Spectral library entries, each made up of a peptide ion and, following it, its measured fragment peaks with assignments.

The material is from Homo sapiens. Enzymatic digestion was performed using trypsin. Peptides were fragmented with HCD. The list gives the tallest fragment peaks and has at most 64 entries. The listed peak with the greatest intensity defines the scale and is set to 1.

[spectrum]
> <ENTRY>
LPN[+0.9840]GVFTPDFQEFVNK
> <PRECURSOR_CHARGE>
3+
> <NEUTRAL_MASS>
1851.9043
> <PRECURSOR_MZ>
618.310
120.081 1.00 (imm. F)
129.102 0.23 (y1-H2O)
130.086 0.07 (y1-NH3)
147.113 0.12 (y1)
165.102 0.06
185.092 0.09 (internal PN[+0.9840]-CO)
209.092 0.07
213.087 0.45 (internal PN[+0.9840])
219.149 0.05
226.118 0.17
229.154 0.07
235.108 0.08 (internal DF-CO)
243.145 0.05 (y2-H2O)
244.129 0.14 (y2-NH3)
249.123 0.05 (internal FT)
258.108 0.06 (internal QE)
261.156 0.47 (y2)
263.103 0.07 (internal DF)
270.108 0.12 (internal PN[+0.9840]G)
272.124 0.04 (internal N[+0.9840]GV)
276.134 0.11 (internal FQ)
277.117 0.06 (internal EF)
323.172 0.07
341.182 0.14
343.192 0.04
359.172 0.08
360.154 0.09 (internal PDF)
360.224 0.20 (y3)
369.177 0.26 (internal PN[+0.9840]GV)
373.696 0.05 (y6-H2O^2)
376.185 0.05 (internal EFV)
377.184 0.06
388.150 0.07
405.176 0.10 (internal FQE)
454.267 0.10 (a5)
470.206 0.05
482.261 0.22 (b5)
488.216 0.07 (internal PDFQ)
488.253 0.07
507.293 0.32 (y4)
516.245 0.16 (internal PN[+0.9840]GVF)
553.766 0.06 (y9-NH3^2)
562.275 0.26 (y9^2)
599.282 0.17
600.293 0.06
601.341 0.15
629.330 0.27 (b6)
636.336 0.49 (y5)
684.373 0.07
686.352 0.07
702.383 0.13 (a7)
712.366 0.30 (b7-H2O)
730.376 0.32 (b7)
746.393 0.05
747.372 0.18 (y6-NH3)
764.405 0.20
829.371 0.08
911.463 0.22 (y7)
942.456 0.46 (b9)
1009.463 0.04 (y8-NH3)
1026.489 0.16 (y8)
1089.527 0.05 (b10)
1106.518 0.05 (y9-NH3)
1123.542 0.16 (y9)
Assignment confidence: 99%